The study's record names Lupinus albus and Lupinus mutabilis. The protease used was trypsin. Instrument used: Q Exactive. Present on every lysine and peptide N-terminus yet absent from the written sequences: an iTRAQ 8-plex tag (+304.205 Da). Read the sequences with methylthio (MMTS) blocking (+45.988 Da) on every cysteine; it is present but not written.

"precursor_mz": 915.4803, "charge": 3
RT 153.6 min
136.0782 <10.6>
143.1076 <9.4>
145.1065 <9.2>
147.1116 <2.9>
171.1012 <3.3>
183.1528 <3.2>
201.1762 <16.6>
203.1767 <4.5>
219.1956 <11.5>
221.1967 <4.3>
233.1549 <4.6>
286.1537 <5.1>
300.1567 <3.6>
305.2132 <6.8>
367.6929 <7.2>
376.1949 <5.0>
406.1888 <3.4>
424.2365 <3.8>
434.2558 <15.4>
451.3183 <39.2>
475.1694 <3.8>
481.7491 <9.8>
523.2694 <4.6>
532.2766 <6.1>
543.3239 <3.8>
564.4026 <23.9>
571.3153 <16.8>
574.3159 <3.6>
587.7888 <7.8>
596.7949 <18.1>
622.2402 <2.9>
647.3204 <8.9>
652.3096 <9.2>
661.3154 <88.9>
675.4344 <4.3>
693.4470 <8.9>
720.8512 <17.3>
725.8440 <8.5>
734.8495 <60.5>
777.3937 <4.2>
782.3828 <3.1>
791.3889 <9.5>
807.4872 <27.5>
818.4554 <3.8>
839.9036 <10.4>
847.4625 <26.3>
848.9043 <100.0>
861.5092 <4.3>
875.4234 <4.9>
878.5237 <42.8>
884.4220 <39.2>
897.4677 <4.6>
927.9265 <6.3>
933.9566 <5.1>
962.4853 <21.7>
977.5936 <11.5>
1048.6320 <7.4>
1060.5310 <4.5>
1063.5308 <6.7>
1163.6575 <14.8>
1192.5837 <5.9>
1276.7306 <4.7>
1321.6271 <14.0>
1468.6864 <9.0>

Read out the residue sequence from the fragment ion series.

Neutral precursor mass: 2743.419 Da, from m/z 915.4803 at charge 3+.

Reading the y ions from the C-terminus, with water plus a proton (19.018) as the start:
y1 451.3183: +432.3005 = K(+304.21)
y2 564.4026: +113.0843 = L/I
y3 693.4470: +129.0444 = E
y4 807.4872: +114.0402 = N
y5 878.5237: +71.0365 = A
y6 977.5936: +99.0699 = V
y7 1048.6320: +71.0384 = A
y8 1163.6575: +115.0255 = D
y9 1276.7306: +113.0731 = L/I
The last y ion falls 1467.70 short of MH+, which corresponds to residues not identified by this step

b series, reading in from the N-terminus, initial value a proton (1.007):
b1 434.2558: +433.2485 = E with the terminal +304.21
b2 571.3153: +137.0595 = H
b4 847.4625: +276.1472 = possibly L/I + Y (order not shown)
b5 962.4853: +115.0228 = a mass that would fit D
b6 1063.5308: +101.0455 = T
b7 1192.5837: +129.0529 = E
b8 1321.6271: +129.0434 = E
b9 1468.6864: +147.0593 = F

So far the sequence reads EH[276.1472 Da][115.0228 Da]TEEFLDAVANELK, with masses in place of the unread parts. Read L as L or I.

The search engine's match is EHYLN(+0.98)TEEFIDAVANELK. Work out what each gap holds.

276.1472: YL, 276.147 by calculation
115.0228: N(+0.98), 115.027 by calculation
Peptide mass: 2743.417 Da (calculated).

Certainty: 99%
Assigned peaks: 451.3183: y1, 564.4026: y2, 693.4470: y3, 807.4872: y4, 878.5237: y5, 977.5936: y6, 1048.6320: y7, 1163.6575: y8, 1276.7306: y9, 434.2558: b1, 571.3153: b2, 367.6929: b3++, 847.4625: b4, 424.2365: b4++, 962.4853: b5, 481.7491: b5++, 1063.5308: b6, 532.2766: b6++, 1192.5837: b7, 596.7949: b7++, 1321.6271: b8, 661.3154: b8++, 1468.6864: b9, 734.8495: b9++, 791.3889: b10++, 848.9043: b11++, 884.4220: b12++, 933.9566: b13++, 675.4344: y3-H2O, 523.2694: b6-H2O++, 587.7888: b7-H2O++, 652.3096: b8-H2O++, 725.8440: b9-H2O++, 782.3828: b10-H2O++, 839.9036: b11-H2O++, 875.4234: b12-H2O++, 543.3239: a2, 300.1567: int. IDA, 475.1694: int. N(+0.98)TEE, 136.0782: Y immonium, 305.2132: whole tag